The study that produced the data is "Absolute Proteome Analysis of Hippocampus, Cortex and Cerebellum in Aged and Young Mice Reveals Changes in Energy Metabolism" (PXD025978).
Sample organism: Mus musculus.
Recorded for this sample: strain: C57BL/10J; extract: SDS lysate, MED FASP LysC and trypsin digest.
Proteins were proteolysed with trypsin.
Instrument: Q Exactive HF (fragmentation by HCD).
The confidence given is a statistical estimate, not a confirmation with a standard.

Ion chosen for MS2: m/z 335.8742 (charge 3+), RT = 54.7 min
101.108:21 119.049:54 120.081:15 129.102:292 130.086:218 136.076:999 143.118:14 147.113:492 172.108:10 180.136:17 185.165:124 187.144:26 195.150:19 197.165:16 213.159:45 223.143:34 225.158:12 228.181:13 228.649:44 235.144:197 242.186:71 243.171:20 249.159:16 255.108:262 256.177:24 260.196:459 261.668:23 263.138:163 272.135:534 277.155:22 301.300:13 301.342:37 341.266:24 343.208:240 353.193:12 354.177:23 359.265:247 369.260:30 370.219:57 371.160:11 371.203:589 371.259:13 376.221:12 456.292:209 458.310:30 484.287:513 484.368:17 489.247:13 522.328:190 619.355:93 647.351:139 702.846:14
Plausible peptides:
1. DRVLYVLK | 99%
Mods: none; Calculated mass: 1004.6019 Da; Cleavages seen: 6 of 7; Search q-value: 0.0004; Protein: Acyl carrier protein, mitochondrial (Ndufab1, Q9CR21); Protein positions: 81-88; Taxon: Mus musculus; Neutral mass: 1004.601 Da; Order taken from the database: D1-R2
Fragment annotation:
101.108 21 imm(K)
119.049 54 ?
120.081 15 ?
129.102 292 y1-H2O
130.086 218 y1-NH3
136.076 999 imm(Y)
143.118 14 ?
147.113 492 y1
172.108 10 ?
180.136 17 y3²⁺
185.165 124 int(VL-CO)
187.144 26 ?
195.150 19 ?
197.165 16 ?
213.159 45 int(VL)
223.143 34 ?
225.158 12 ?
228.181 13 int(RV-CO)
228.649 44 ?
235.144 197 int(YV-CO)
242.186 71 y2-H2O
243.171 20 y2-NH3
249.159 16 int(LY-CO)
255.108 262 b2-NH3
256.177 24 int(RV)
260.196 459 y2
261.668 23 y4²⁺
263.138 163 int(YV)
272.135 534 b2
277.155 22 int(LY)
301.300 13 ?
301.342 37 ?
341.266 24 ?
343.208 240 a3
353.193 12 b3-H2O
354.177 23 b3-NH3
359.265 247 y3
369.260 30 int(RVL)
370.219 57 ?
371.160 11 ?
371.203 589 b3
371.259 13 ?
376.221 12 int(VLY)
456.292 209 a4
458.310 30 ?
484.287 513 b4
484.368 17 ?
489.247 13 ?
522.328 190 y4
619.355 93 a5
647.351 139 b5
702.846 14 ?